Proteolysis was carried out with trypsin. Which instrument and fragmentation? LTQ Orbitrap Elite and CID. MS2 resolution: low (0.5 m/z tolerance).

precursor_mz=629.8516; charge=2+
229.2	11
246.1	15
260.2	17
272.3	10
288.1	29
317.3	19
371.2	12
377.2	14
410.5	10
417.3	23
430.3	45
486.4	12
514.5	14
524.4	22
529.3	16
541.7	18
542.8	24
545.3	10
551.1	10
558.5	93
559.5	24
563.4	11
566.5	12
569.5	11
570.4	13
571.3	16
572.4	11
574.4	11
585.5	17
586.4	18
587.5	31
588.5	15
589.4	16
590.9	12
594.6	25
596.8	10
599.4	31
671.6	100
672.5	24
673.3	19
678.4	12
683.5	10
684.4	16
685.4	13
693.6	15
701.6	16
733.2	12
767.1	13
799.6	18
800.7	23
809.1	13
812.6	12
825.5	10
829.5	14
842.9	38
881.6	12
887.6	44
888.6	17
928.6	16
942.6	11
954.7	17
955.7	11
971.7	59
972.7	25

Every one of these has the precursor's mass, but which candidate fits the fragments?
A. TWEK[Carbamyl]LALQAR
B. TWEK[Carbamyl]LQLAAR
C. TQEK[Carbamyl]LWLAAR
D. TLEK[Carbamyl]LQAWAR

B. Totals of matched b and y ions: 11 for A, 15 for B, 6 for C and 2 for D.

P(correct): 90%
Fragment ions:
229.2 y2-NH3
246.1 y2
260.2 a2
288.1 b2
317.3 y3
417.3 b3
430.3 y4
486.4 y8(2+)
558.5 y5
559.5 y5 iso1
570.4 b4-H2O
571.3 b4-NH3
671.6 y6
672.5 y6 iso1
683.5 b5-H2O
684.4 b5-NH3
701.6 b5
829.5 b6
942.6 b7
971.7 y8
972.7 y8 iso1